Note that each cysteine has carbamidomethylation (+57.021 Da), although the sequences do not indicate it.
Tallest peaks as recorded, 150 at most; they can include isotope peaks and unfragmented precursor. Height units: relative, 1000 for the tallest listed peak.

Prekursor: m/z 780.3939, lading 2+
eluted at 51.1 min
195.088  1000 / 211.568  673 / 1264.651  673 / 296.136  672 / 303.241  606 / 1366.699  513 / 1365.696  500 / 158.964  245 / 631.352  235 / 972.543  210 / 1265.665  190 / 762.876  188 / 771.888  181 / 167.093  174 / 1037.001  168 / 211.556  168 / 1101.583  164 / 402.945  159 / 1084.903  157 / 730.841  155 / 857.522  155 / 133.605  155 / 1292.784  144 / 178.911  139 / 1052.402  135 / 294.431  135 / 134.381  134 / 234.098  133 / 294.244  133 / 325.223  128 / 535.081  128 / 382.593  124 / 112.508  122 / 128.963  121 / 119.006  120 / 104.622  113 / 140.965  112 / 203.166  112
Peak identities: y6 (631.352) | y8 +IL (857.522) | y9 +D (972.543) | y10 +E (1101.583) | y11 +Y (1264.651) | y12 +T (1365.696) | b2 +GH (195.088) | b3 +T (296.136) | a2 (167.093) | precursor-NH3++ (771.888) | y12 isotope (1366.699)
Best hit: GHTYEDILASINAR
Confidence: 90%
Modifications: none
Calculated mass: 1558.7740 Da
Precursor mass error: -0.5 ppm
Explained intensity: 48%
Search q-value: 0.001
Source protein: Phosphoribulokinase (prk, P37101)
Precursor neutral mass: 1558.773 Da
Order taken from the database: G1-H2, A9-R14

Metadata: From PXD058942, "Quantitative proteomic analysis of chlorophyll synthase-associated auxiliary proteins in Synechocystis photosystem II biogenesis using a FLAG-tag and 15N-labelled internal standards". The sample under study is from Synechocystis sp. PCC 6803. Thylakoid membranes solubilized with dodecyl-maltoside and glycol-diosgenin; anti-FLAG immunoaffinity purification of FLAG-ChlG; eluate spiked with 15N-labelled concatenated peptide standard; Lys-C/trypsin digestion; LC-MS/MS on Q Exactive HF. Conditions of this sample: strain: FLAG-ChlG/ΔchlG/ΔhliC; genotype: FLAG-tagged ChlG, chlG deletion, hliC knockout; material: thylakoid membranes; treatment: high light (300 µmol photons m-2 s-1); time: 2 h high light; medium: BG11; extract: anti-FLAG pulldown of FLAG-ChlG complexes. Protease for the digest: trypsin. The instrument was Q Exactive HF.